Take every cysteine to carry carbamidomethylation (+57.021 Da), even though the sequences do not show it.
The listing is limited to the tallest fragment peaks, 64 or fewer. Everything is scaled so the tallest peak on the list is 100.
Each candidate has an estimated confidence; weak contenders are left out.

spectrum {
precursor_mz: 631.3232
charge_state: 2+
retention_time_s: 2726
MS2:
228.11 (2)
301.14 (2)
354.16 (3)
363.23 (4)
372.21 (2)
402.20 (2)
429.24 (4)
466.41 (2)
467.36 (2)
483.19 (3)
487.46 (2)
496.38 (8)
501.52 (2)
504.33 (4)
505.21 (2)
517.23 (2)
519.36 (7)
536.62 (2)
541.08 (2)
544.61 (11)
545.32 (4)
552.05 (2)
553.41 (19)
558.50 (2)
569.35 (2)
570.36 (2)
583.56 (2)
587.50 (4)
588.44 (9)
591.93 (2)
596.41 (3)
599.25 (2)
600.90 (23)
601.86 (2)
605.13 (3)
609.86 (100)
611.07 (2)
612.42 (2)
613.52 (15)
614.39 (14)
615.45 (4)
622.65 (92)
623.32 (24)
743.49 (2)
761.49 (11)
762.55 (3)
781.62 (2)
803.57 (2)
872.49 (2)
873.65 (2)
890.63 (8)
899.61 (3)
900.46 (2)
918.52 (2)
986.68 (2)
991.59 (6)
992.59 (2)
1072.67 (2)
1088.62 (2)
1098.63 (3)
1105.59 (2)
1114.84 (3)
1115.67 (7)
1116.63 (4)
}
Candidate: [Carbamyl]-LNTEEIRSEK (very likely)
Modifications: carbamylation on the N-terminus
Calculated monoisotopic mass: 1260.6310 Da
Mass error: +0.7 ppm
Backbone bonds with an ion: 7 of 9
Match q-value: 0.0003
Protein: Glucose-6-phosphate 1-dehydrogenase (zwf, P54547)
Order not fixed by the main ion series: E5-I6, S8-E9
Peak identities:
prec-H2O^2: 622.65
y9^2: 553.41
y9-H2O^2: 544.61
y6: 761.49
y7: 890.63
y8^2: 496.38
y4: 519.36
b9: 1115.67
y8: 991.59
y3: 363.23
b9 M+1: 1116.63
b4-H2O: 483.19
y6 M+1: 762.55
b7: 899.61
b3-H2O: 354.16
b9-NH3: 1098.63
b3: 372.21
y9-NH3: 1088.62
y8 M+1: 992.59
b7 M+1: 900.46

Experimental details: The analysed material came from Bacillus subtilis subsp. subtilis str. 168. Experimental condition: strain: 168 trp+; material: cells; extract: Lys-C digest; method: LTQ Orbitrap Elite, CID. Fragmentation was carried out by CID. The fragment scans are low resolution (about ±0.5 m/z).